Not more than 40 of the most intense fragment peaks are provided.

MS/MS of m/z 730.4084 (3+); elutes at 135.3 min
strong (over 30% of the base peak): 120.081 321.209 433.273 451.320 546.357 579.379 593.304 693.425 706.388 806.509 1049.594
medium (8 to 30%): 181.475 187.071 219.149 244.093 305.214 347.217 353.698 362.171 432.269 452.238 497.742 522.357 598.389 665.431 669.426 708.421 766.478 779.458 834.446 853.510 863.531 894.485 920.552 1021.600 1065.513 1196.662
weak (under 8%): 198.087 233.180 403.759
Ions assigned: 120.081 [imm F] | 187.071 [int(GE)] | 244.093 [int(GGE)] | 305.214 [cleaved tag] | 362.171 [int(FVD)] | 433.273 [b1] | 451.320 [y1] | 522.357 [y2] | 546.357 [b2] | 579.379 [y3] | 665.431 [a3] | 693.425 [b3] | 708.421 [y4] | 779.458 [y5] | 806.509 [b4] | 863.531 [b5] | 894.485 [y6] | 920.552 [b6] | 1021.600 [a7] | 1049.594 [b7] | 1196.662 [b8]
Sequences that fit:
- (tmtpro)-QLFIGGEFVDAEGAK(tmtpro) | 0.99
Chemical formula: C88[13C]14H159N19[15N]4O29
Calculated mass: 2188.2025 Da
Precursor mass error: +0.4 ppm
Explained intensity: 67%
Bonds covered: 14 of 14
Peptide ends: one end was not made by the enzyme

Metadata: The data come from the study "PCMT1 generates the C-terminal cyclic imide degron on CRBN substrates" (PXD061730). Organisms in this study: Homo sapiens and Mus musculus. Experimental condition: run type: fraction series; material: hippocampus; tmt channels: wild type and Crbn knockout mice (4 each); fraction: 10. Proteins were proteolysed with trypsin. Mass spectrometer: Orbitrap Eclipse. Fragmentation method: HCD.